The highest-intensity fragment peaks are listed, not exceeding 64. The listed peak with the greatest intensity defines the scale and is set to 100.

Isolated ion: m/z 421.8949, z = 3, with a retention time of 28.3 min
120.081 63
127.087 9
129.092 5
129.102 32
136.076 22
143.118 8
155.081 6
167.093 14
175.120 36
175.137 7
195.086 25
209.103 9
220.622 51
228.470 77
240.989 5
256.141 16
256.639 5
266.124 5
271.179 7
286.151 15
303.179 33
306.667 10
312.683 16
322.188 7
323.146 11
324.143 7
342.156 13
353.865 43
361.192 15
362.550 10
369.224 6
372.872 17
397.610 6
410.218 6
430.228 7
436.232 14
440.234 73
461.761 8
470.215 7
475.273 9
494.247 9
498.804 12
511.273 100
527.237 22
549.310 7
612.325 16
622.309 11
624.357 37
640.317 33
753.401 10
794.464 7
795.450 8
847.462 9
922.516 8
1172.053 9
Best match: FGHGAGLLAHQR [0.99]
PTMs: none; Error: -0.3 ppm; Protein: Zinc finger protein 787 (ZNF787, Q6DD87); Location: 289-300; Protein's organism: Homo sapiens; Cleavage: one end was not made by the enzyme
Fragment matches: {"y1": 175.120, "y2": 303.179, "y3": 440.234, "y3++": 220.622, "y4": 511.273, "y4++": 256.141, "y5": 624.357, "y5++": 312.683, "y6++": 369.224, "y7": 794.464, "y9": 922.516, "y9++": 461.761, "y10+++": 353.865, "y11+++": 372.872, "b3": 342.156, "b5": 470.215, "b6": 527.237, "b7": 640.317, "b8": 753.401, "y2-NH3": 286.151, "y4-NH3": 494.247, "b3-H2O": 324.143, "b7-H2O": 622.309, "a7": 612.325, "internal-GH-CO": 167.093, "internal-GH": 195.086, "internal-AH": 209.103, "internal-HQ": 266.124, "internal-LAH": 322.188, "internal-GHGA": 323.146, "immonium F": 120.081}

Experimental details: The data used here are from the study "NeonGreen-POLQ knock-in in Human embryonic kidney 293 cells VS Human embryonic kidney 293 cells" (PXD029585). Origin (species): Homo sapiens. Pull-down of endogenously NeonGreen-tagged DNA polymerase theta (Polθ) from nuclear extracts of HEK-293T knock-in cells to identify its binding partners, compared with the same beads incubated in extracts of untagged parental HEK cells. The study addresses how Polθ repairs DNA double-strand breaks in mitosis and interacts with homologous recombination proteins; three independent experiments were analysed. Recorded for this sample: strain: HEK-293T; material: nuclear extract; extract: mNeonGreen-Trap immunoprecipitation. Digestion was done with trypsin. The measurements used Orbitrap Exploris 480 as the mass spectrometer and HCD for fragmentation.